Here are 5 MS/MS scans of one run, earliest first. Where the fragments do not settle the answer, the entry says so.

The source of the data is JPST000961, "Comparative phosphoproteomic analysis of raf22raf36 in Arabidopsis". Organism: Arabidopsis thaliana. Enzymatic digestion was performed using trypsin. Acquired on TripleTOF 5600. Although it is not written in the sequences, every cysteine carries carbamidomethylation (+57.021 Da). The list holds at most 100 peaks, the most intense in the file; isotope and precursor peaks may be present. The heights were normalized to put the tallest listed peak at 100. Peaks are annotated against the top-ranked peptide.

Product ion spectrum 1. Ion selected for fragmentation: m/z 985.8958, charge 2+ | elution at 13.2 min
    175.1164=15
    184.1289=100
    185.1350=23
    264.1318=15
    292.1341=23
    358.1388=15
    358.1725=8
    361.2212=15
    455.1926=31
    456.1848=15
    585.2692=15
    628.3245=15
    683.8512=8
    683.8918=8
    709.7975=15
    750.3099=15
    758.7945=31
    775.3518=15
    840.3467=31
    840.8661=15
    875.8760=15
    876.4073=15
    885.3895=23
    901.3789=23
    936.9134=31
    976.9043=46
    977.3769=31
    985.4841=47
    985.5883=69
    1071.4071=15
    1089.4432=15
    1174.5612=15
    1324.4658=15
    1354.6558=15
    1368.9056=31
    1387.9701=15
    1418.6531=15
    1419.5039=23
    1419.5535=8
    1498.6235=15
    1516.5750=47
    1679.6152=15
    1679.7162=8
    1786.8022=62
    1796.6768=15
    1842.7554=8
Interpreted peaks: {"175.1164": "y1", "264.1318": "a2", "292.1341": "b2", "361.2212": "y3", "455.1926": "b3", "750.3099": "b6-NH3", "758.7945": "y13(2+)", "840.3467": "y14(2+)", "936.9134": "precursor-H3PO4(2+)", "976.9043": "precursor-H2O(2+)", "977.3769": "precursor-NH3(2+)", "1071.4071": "y9-H2O", "1089.4432": "y9", "1418.6531": "y13-H3PO4", "1419.5535": "y12", "1498.6235": "y13-H2O", "1516.5750": "y13", "1679.6152": "b14-H2O", "1796.6768": "b15", "1842.7554": "y15"}
Leading candidate: QYYPSQDESM(ox)S(ph)PTSVR
Reliability: 55%
Other contenders: QYYPSQDESM(ox)SPT(ph)SVR [20%]; QYYPSQDES(ph)M(ox)SPTSVR [10%]
The peaks do not settle the modification site.
Precursor neutral mass: 1969.777 Da

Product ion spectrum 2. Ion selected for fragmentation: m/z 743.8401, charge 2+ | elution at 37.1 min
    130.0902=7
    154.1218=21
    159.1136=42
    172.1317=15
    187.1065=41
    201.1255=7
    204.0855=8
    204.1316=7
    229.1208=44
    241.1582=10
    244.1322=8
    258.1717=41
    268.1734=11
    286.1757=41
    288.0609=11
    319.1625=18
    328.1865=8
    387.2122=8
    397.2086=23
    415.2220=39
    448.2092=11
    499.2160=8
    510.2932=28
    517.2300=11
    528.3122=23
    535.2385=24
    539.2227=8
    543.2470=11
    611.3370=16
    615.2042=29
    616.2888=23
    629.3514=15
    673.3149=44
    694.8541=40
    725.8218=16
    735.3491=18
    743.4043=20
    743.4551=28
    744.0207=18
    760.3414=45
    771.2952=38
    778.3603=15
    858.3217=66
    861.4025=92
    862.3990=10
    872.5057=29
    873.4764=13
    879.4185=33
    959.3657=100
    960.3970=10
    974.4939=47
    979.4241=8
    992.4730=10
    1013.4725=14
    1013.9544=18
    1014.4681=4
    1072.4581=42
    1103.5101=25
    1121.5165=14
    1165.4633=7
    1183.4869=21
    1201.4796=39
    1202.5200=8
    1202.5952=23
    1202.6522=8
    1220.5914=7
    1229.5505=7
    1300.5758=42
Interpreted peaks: {"159.1136": "a2", "187.1065": "b2", "201.1255": "int. VE-CO", "204.1316": "y2", "229.1208": "int. VE", "286.1757": "b3", "319.1625": "y3", "328.1865": "int. VVE", "397.2086": "b4-H2O", "415.2220": "b4", "448.2092": "y4", "510.2932": "b5-H2O", "517.2300": "y5-H3PO4", "528.3122": "b5", "611.3370": "b6-H2O", "615.2042": "y5", "616.2888": "y6-H3PO4", "629.3514": "b6", "673.3149": "y7-H3PO4", "694.8541": "precursor-H3PO4(2+)", "760.3414": "y8-H3PO4", "771.2952": "y7", "858.3217": "y8", "861.4025": "y9-H3PO4", "862.3990": "y9-H3PO4 13C", "959.3657": "y9", "974.4939": "y10-H3PO4", "1072.4581": "y10", "1103.5101": "y11-H3PO4", "1183.4869": "y11-H2O", "1201.4796": "y11", "1202.5952": "y12-H3PO4", "1300.5758": "y12"}
Leading candidate: SVVELTSGVS(ph)EDGK
Reliability: 99%
Share of listed intensity explained: 69% | Precursor neutral mass: 1485.666 Da

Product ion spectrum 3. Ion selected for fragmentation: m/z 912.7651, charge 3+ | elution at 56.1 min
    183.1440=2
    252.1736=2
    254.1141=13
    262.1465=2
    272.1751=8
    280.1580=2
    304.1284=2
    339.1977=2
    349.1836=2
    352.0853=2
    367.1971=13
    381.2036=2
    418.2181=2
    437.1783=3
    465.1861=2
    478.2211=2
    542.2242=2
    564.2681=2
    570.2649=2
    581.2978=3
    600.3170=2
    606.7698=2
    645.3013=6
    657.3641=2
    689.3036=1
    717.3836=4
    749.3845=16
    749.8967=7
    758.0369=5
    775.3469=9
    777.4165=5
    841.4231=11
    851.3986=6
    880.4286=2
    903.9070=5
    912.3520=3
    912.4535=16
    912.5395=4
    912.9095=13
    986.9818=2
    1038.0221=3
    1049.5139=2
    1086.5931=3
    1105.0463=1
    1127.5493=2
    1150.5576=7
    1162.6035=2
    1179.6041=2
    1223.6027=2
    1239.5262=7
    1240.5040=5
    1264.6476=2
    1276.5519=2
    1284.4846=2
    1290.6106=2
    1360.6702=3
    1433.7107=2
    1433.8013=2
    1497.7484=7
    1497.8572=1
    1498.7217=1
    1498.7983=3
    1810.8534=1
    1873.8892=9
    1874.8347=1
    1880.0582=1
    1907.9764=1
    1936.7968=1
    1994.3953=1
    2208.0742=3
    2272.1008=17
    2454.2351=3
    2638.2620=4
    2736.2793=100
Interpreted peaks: {"254.1141": "b3-H3PO4", "272.1751": "y2", "352.0853": "b3", "367.1971": "b4-H3PO4", "437.1783": "int. SDPH", "645.3013": "y5", "717.3836": "y13-CH4SO(2+)", "749.3845": "y13(2+)", "841.4231": "y7", "903.9070": "b17-H2O(2+)", "986.9818": "y18(2+)", "1049.5139": "y9", "1127.5493": "y21-H2O(2+)", "1150.5576": "y10", "1239.5262": "b12", "1497.7484": "y13", "1873.8892": "y17", "2272.1008": "y21", "2454.2351": "y23-H2O", "2736.2793": "precursor"}
Leading candidate: S(ph)PSLPTTVSSSDPHLTHAPVPM(ox)EPR
Reliability: 75%
Other contenders: SPS(ph)LPTTVSSSDPHLTHAPVPM(ox)EPR [15%]
The peaks do not settle the modification site.
Precursor neutral mass: 2735.273 Da

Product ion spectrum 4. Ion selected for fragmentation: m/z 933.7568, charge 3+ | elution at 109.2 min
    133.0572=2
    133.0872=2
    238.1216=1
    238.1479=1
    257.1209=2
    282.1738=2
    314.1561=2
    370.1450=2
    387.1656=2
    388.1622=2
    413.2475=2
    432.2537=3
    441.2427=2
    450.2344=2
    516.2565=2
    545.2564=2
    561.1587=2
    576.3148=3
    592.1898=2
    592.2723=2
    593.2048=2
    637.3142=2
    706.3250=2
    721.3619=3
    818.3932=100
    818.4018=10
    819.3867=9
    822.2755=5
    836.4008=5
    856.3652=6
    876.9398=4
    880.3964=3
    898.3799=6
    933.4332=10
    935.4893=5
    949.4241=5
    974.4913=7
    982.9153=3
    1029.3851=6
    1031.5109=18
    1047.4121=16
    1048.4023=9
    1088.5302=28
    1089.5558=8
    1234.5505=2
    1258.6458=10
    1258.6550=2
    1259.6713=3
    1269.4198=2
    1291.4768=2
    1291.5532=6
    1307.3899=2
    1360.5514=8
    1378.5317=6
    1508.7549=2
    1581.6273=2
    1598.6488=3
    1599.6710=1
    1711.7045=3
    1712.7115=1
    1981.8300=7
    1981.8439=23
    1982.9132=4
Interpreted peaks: {"432.2537": "y4", "450.2344": "y9-H2O(2+)", "516.2565": "y11(2+)", "592.1898": "b5", "721.3619": "y7", "818.4018": "y8", "822.2755": "b7", "876.9398": "y18(2+)", "949.4241": "b10-H3PO4", "974.4913": "y10", "1029.3851": "b10-H2O", "1031.5109": "y11", "1047.4121": "b10", "1088.5302": "y12", "1258.6458": "y14", "1360.5514": "b13-H2O", "1378.5317": "b13", "1508.7549": "y16", "1598.6488": "b15", "1711.7045": "b16", "1712.7115": "b16 13C", "1981.8439": "b20"}
Leading candidate: S(ph)PTPETEGPAPFSYGIGGGVPSSDVSAR
Reliability: 55%
Other contenders: SPT(ph)PETEGPAPFSYGIGGGVPSSDVSAR [30%]
The peaks do not settle the modification site.
Precursor neutral mass: 2798.249 Da

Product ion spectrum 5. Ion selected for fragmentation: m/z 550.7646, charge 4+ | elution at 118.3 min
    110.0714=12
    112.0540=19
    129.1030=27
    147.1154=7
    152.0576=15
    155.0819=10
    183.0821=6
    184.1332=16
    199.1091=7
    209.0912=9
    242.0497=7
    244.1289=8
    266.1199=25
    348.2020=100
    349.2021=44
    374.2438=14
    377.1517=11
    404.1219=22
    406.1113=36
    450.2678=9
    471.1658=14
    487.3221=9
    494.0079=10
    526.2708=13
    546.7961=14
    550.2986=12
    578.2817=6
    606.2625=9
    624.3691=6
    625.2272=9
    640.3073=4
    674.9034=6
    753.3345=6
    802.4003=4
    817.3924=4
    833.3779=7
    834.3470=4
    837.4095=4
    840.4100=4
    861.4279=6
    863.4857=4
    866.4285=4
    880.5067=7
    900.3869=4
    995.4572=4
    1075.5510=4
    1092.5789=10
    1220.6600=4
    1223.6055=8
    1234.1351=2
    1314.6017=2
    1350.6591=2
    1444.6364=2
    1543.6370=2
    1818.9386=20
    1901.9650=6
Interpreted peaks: {"110.0714": "imm(H)", "129.1030": "y1-H2O", "147.1154": "y1", "374.2438": "y3", "450.2678": "y12(3+)", "487.3221": "y4", "526.2708": "precursor-H3PO4(4+)", "546.7961": "y10(2+)", "606.2625": "int. PDQGAH", "674.9034": "y12(2+)", "861.4279": "y15(2+)", "863.4857": "y8-NH3", "880.5067": "y8", "1075.5510": "y10-NH3", "1092.5789": "y10", "1220.6600": "y11", "1818.9386": "y16", "1901.9650": "y17-H3PO4"}
Leading candidate: (ac)-SAT(ph)PEEDKKPDQGAHINLK
Reliability: 50%
Other contenders: (ac)-S(ph)ATPEEDKKPDQGAHINLK [45%]
The peaks do not settle the modification site.
Precursor neutral mass: 2199.029 Da